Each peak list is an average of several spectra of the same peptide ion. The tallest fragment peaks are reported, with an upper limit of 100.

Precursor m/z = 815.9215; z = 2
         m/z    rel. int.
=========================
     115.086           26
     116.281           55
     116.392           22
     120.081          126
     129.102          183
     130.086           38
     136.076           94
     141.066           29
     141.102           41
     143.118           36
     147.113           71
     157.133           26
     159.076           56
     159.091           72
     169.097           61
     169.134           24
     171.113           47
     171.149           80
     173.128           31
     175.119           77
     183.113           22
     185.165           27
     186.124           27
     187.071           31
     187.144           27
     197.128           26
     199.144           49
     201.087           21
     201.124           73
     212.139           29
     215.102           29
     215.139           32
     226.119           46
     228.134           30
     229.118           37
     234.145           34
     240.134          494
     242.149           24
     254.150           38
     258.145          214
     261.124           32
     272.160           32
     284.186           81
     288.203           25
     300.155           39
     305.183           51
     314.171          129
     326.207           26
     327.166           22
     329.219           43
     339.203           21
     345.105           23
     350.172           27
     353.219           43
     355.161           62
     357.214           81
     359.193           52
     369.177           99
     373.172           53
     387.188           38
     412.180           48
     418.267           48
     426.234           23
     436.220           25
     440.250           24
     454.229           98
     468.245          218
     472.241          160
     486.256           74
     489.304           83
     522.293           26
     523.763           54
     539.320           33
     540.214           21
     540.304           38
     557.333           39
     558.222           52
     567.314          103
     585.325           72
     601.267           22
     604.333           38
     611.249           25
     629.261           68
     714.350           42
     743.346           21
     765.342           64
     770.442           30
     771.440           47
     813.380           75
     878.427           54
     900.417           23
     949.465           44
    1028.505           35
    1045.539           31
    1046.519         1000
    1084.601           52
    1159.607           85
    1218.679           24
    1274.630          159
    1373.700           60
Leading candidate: GTVVDIPALC(+58.01)DALASK, 99%
Theoretical neutral mass: 1629.8284 Da
Share of listed intensity explained: 64%
Protein's organism: Escherichia coli
Fragment ions:
147.113,y1
234.145,y2
305.183,y3
418.267,y4
489.304,y5
604.333,y6
765.342,y7
878.427,y8
949.465,y9
1046.519,y10
523.763,y10²⁺
1159.607,y11
1274.630,y12
1373.700,y13
159.076,b2
258.145,b3
357.214,b4
472.241,b5
585.325,b6
129.102,y1-H2O
130.086,y1-NH3
1028.505,y10-H2O
141.066,b2-H2O
240.134,b3-H2O
339.203,b4-H2O
454.229,b5-H2O
567.314,b6-H2O
329.219,a4
557.333,a6
141.102,int(PA-CO)
169.097,int(PA)
171.149,int(VV-CO)
173.128,int(TV-CO)
183.113,int(TV-H2O)
187.071,int(DA)
199.144,int(VV)
201.124,int(TV)
215.102,int(VD)
229.118,int(DI)
254.150,int(LAS-H2O)
272.160,int(LAS)
300.155,int(DAL)
314.171,int(VVD)
558.222,int(PALC(+58.01)D)
629.261,int(PALC(+58.01)DA)

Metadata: The sample was obtained from Escherichia coli. The method of fragmentation was HCD.